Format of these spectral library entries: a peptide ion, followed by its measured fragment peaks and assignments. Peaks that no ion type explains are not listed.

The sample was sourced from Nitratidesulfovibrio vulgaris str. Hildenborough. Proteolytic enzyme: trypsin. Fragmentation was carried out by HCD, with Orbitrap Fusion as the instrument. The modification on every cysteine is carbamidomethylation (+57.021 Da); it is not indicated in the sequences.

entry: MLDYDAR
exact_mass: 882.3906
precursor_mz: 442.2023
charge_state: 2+
peaks:
  - [104.053, 403, "immonium M"]
  - [175.120, 260, "y1"]
  - [217.138, 735, "a2"]
  - [229.130, 47, "y2-NH3"]
  - [245.133, 57, "b2"]
  - [246.157, 999, "y2"]
  - [524.248, 309, "y4"]
  - [639.276, 723, "y5"]
  - [752.361, 388, "y6"]
How sure: confident, 98%

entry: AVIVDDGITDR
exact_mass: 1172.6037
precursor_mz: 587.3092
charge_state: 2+
peaks:
  - [143.118, 362, "a2"]
  - [171.113, 470, "b2"]
  - [175.120, 271, "y1"]
  - [284.198, 403, "b3"]
  - [391.195, 116, "y3"]
  - [561.300, 453, "y5"]
  - [676.327, 551, "y6"]
  - [791.358, 999, "y7"]
  - [890.425, 973, "y8"]
  - [1003.508, 656, "y9"]
How sure: confident, 99%

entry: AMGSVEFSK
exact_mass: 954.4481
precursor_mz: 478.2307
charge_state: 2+
peaks:
  - [104.053, 60, "immonium M"]
  - [129.103, 999, "y1-H2O"]
  - [147.113, 38, "y1"]
  - [175.091, 705, "a2"]
  - [203.086, 58, "b2"]
  - [216.135, 40, "y2-H2O"]
  - [234.146, 147, "y2"]
  - [373.174, 65, "int(GSVE)"]
  - [381.214, 252, "y3"]
  - [492.248, 45, "y4-H2O"]
  - [510.258, 121, "y4"]
  - [609.333, 40, "y5"]
  - [735.371, 53, "y7-H2O"]
  - [753.382, 588, "y7"]
How sure: confident, 99%